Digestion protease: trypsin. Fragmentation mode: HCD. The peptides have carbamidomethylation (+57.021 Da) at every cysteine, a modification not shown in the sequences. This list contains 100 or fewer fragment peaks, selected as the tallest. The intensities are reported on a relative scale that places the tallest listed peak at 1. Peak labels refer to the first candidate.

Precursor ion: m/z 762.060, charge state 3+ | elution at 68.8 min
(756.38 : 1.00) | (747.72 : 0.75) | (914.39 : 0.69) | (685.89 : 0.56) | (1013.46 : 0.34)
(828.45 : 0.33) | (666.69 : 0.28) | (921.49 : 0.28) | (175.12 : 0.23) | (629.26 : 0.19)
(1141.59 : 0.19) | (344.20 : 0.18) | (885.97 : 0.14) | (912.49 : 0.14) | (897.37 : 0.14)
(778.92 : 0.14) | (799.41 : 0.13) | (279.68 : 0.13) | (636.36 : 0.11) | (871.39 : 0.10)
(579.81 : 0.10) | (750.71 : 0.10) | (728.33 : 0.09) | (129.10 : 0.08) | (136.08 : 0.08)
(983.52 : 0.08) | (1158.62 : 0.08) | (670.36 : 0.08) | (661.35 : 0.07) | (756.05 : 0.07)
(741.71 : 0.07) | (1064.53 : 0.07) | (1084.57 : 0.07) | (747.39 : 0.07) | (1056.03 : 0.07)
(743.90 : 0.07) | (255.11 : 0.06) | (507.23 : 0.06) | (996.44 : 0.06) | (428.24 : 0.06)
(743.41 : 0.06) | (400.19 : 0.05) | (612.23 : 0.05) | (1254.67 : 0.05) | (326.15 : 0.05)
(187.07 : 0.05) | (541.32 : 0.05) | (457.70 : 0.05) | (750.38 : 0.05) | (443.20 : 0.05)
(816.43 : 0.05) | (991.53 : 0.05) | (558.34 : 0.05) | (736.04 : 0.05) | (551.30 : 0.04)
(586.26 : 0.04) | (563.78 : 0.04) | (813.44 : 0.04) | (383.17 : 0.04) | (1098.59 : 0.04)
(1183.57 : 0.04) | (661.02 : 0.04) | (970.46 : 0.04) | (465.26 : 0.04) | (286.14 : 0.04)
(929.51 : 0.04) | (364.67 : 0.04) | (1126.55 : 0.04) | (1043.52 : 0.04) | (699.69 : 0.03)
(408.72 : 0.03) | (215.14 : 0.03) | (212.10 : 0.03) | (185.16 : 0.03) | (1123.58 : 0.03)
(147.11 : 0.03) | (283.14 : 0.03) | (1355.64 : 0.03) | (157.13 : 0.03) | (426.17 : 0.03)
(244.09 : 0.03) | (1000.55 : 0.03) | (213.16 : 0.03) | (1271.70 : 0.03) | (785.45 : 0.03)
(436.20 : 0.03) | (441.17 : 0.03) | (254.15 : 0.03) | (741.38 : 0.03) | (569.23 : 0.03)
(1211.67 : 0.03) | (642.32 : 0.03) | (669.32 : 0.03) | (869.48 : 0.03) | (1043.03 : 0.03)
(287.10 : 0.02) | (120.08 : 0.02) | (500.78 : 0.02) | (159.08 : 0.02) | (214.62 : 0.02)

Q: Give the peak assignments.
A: [(159.08, "int(GT)"), (175.12, "y1"), (185.16, "int(VL-CO)"), (187.07, "int(AD)"), (213.16, "int(VL)"), (214.62, "y3-NH3^2"), (279.68, "y4^2"), (286.14, "int(ADV)"), (287.10, "b3"), (344.20, "y5^2"), (364.67, "b7^2"), (400.19, "b8^2"), (408.72, "y6^2"), (426.17, "b4-NH3"), (428.24, "y3-NH3"), (443.20, "b4"), (457.70, "b9^2"), (465.26, "y7^2"), (500.78, "y8^2"), (507.23, "b10^2"), (541.32, "y4-NH3"), (551.30, "y9^2"), (558.34, "y4"), (563.78, "b11^2"), (579.81, "y10^2"), (612.23, "b6-NH3"), (629.26, "b6"), (636.36, "y11^2"), (666.69, "y18^3"), (669.32, "b14-H2O^2"), (670.36, "y5-NH3"), (685.89, "y12^2"), (728.33, "b7"), (743.41, "y13^2"), (743.90, "y13^2 isotope"), (756.05, "precursor-H2O^3"), (756.38, "precursor-NH3^3"), (778.92, "y14^2"), (816.43, "y6"), (828.45, "y15^2"), (885.97, "y16^2"), (897.37, "b9-NH3"), (912.49, "y7-NH3"), (914.39, "b9"), (921.49, "y17^2"), (929.51, "y7"), (983.52, "y8-NH3"), (996.44, "b10-NH3"), (1000.55, "y8"), (1013.46, "b10"), (1084.57, "y9-NH3"), (1126.55, "b11"), (1141.59, "y10-NH3"), (1158.62, "y10"), (1183.57, "b12"), (1254.67, "y11-NH3"), (1271.70, "y11"), (1355.64, "b14")]

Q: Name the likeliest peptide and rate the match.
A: (carb)-GADRADVADVLGTALEELNRR (99%)